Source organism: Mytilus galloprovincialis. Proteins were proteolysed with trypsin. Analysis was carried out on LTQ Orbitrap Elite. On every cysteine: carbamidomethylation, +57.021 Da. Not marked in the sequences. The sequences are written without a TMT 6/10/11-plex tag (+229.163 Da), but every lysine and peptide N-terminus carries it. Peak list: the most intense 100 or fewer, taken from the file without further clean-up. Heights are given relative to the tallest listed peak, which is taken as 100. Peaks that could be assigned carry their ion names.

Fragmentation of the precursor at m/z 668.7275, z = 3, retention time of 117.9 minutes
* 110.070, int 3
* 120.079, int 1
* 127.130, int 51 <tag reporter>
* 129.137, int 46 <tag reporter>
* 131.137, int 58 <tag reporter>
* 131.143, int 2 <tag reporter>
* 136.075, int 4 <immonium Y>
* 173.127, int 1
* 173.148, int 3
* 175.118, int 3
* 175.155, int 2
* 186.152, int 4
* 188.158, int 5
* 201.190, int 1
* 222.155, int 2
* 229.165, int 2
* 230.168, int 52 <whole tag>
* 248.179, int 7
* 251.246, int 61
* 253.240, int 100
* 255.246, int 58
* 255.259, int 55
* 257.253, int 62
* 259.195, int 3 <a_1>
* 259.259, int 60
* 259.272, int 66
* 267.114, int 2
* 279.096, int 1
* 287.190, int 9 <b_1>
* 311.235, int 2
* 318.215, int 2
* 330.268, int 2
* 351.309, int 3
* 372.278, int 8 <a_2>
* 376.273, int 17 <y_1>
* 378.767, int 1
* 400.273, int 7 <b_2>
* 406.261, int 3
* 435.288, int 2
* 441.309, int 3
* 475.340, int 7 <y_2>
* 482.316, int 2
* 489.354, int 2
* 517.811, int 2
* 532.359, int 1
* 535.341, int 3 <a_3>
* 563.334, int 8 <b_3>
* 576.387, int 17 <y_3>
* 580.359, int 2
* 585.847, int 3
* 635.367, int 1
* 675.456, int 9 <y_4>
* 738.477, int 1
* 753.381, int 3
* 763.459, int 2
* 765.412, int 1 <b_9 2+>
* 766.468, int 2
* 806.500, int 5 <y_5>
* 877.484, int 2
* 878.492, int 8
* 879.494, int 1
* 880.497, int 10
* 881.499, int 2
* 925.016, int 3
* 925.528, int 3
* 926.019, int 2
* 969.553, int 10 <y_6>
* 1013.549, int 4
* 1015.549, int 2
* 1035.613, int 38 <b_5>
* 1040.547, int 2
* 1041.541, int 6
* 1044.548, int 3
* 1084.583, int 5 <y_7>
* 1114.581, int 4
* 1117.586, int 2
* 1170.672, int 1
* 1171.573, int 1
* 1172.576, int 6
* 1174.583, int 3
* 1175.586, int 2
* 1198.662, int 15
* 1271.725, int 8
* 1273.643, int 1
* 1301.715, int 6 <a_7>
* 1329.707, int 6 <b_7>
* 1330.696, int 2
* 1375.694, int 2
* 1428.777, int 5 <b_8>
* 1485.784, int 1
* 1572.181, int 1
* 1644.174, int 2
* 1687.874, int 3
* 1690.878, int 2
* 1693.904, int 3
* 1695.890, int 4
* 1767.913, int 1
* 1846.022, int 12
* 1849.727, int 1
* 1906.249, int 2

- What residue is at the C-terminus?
  It is lysine (K).

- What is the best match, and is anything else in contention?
  GLYKDYMVTVK
Reliability: 0.99

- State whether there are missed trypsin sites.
  1 left uncut: after K4.

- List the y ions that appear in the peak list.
  y1, y2, y3, y4, y5, y6 and y7.

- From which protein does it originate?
  Sodium/potassium-transporting ATPase subunit beta (MGAL_10B069418, A0A8B6G2E0), residues 219 to 229.